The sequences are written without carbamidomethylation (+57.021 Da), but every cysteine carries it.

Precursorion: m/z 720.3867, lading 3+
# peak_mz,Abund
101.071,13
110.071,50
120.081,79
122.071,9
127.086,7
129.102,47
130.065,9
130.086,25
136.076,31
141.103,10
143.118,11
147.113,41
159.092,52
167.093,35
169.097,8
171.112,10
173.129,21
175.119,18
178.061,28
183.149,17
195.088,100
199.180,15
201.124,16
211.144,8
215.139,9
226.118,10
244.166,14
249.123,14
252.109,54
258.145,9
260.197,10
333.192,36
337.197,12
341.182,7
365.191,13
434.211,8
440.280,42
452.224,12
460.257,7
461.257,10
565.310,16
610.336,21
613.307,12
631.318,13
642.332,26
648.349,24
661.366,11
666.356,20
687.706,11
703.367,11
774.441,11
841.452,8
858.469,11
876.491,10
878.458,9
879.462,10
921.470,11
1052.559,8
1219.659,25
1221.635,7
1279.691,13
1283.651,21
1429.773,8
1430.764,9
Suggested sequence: GHGLSITPLPAGHM(+15.99)IGGTIWK, 99%
Precursor mass error: +1.2 ppm
Bond coverage: 10 of 20
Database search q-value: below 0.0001
Order not fixed by the main ion series: G1-H2, P8-L9, P10-I15, G16-I19
Fragment annotation: y1 = 147.113, y2 = 333.192, y6 = 661.366, y12 = 1283.651, y12^2 = 642.332, b2 = 195.088, b3 = 252.109, b4 = 365.191, b5 = 452.224, b6 = 565.310, b7 = 666.356, b9 = 876.491, y1-H2O = 129.102, y1-NH3 = 130.086, y12-CH4SO = 1219.659, y12-CH4SO^2 = 610.336, b5-H2O = 434.211, b7-H2O = 648.349, a2 = 167.093, a4 = 337.197, int(PA-CO) = 141.103, int(GL-CO) = 143.118, int(PA) = 169.097, int(GL) = 171.112, int(LS-CO) = 173.129, int(PL-CO) = 183.149, int(LS) = 201.124, int(PL) = 211.144, int(IT) = 215.139, int(PAG) = 226.118, int(GLS) = 258.145, imm(H) = 110.071, imm(W) = 159.092

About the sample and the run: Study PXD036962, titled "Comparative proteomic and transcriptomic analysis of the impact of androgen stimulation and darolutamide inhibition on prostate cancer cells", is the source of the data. Sample origin: Homo sapiens. Recorded for this sample: strain: VCaP; material: prostate cancer cell line. Proteins were cut into peptides with trypsin. How were the spectra acquired? On Q Exactive Plus, using HCD.